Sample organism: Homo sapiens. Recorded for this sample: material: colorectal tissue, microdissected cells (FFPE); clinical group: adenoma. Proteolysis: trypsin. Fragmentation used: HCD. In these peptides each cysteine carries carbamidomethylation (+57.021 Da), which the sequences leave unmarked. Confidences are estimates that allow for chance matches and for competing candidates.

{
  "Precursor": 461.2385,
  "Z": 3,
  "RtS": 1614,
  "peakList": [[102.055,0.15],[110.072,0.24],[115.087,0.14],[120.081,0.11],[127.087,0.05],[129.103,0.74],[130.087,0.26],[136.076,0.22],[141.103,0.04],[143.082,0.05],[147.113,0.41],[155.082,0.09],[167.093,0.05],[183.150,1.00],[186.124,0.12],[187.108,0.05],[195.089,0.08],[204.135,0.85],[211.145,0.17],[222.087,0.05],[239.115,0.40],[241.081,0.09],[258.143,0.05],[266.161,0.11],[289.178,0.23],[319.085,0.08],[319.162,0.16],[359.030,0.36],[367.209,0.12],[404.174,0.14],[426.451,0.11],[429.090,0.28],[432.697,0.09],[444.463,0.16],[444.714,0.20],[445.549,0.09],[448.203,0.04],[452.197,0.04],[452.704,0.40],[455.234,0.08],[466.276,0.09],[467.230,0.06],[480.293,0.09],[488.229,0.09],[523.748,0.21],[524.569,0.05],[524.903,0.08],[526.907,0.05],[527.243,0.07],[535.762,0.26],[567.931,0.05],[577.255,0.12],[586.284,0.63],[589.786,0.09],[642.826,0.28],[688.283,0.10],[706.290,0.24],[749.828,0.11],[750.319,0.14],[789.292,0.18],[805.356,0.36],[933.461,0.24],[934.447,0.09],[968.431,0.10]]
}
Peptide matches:
1. PITHKVEEEDGK (confidence 99%)
Modifications: none | Cleavages seen: 11 of 11 | From protein: Solute carrier family 12 member 2 (SLC12A2, P55011)
Peak identities:
m/z 147.11: y1
m/z 204.14: y2
m/z 319.16: y3
m/z 448.20: y4
m/z 577.26: y5
m/z 706.29: y6
m/z 805.36: y7
m/z 933.46: y8
m/z 467.23: y8++
m/z 535.76: y9++
m/z 586.28: y10++
m/z 642.83: y11++
m/z 211.15: b2
m/z 289.18: b5++
m/z 589.79: b10++
m/z 129.10: y1-H2O
m/z 130.09: y1-NH3
m/z 186.12: y2-H2O
m/z 187.11: y2-NH3
m/z 688.28: y6-H2O
m/z 527.24: y9-NH3++
m/z 183.15: a2
m/z 455.23: p-H2O+++
m/z 239.12: TH internal
m/z 266.16: HK internal
m/z 367.21: THK internal
m/z 466.28: THKV internal
m/z 480.29: ITHK internal
m/z 102.06: immonium E
m/z 110.07: immonium H